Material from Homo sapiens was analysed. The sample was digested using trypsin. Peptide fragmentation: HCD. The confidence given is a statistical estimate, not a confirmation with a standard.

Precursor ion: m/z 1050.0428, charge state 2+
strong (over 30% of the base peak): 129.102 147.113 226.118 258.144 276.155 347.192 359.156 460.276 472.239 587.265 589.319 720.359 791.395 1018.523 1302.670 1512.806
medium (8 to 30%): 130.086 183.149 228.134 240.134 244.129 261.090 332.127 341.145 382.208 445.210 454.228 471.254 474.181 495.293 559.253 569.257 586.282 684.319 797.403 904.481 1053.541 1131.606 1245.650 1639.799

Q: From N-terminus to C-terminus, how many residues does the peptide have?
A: 19 amino acid residues.

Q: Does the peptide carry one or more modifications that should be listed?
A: Yes, it has deamidation on N2.

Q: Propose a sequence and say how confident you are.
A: LN(+0.98)KDDPIGNINLAMEIAEK
Est. probability: 99%
Could also be: none

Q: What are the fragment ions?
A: y1-H2O (129.102) | y1-NH3 (130.086) | y1 (147.113) | int(NI) (228.134) | int(N(+0.98)K) (244.129) | y2-H2O (258.144) | int(ME) (261.090) | y2 (276.155) | int(AME) (332.127) | y3 (347.192) | int(N(+0.98)KD) (359.156) | int(PIGN) (382.208) | int(LAME) (445.210) | b4-H2O (454.228) | y4 (460.276) | b4 (472.239) | int(N(+0.98)KDD) (474.181) | int(PIGNI) (495.293) | b5-H2O (569.257) | b5 (587.265) | y5 (589.319) | b6 (684.319) | y6 (720.359) | y7 (791.395) | b7 (797.403) | y8 (904.481) | y9 (1018.523) | y10 (1131.606) | y11 (1245.650) | y12 (1302.670) | y14 (1512.806) | b15 (1639.799)

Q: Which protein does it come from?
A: Alpha-actinin-2 (ACTN2, P35609), residues 203 to 221.

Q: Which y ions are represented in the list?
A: y1, y2, y3, y4, y5, y6, y7, y8, y9, y10, y11, y12 and y14.

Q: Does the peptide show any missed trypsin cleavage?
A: n = 1; after K3.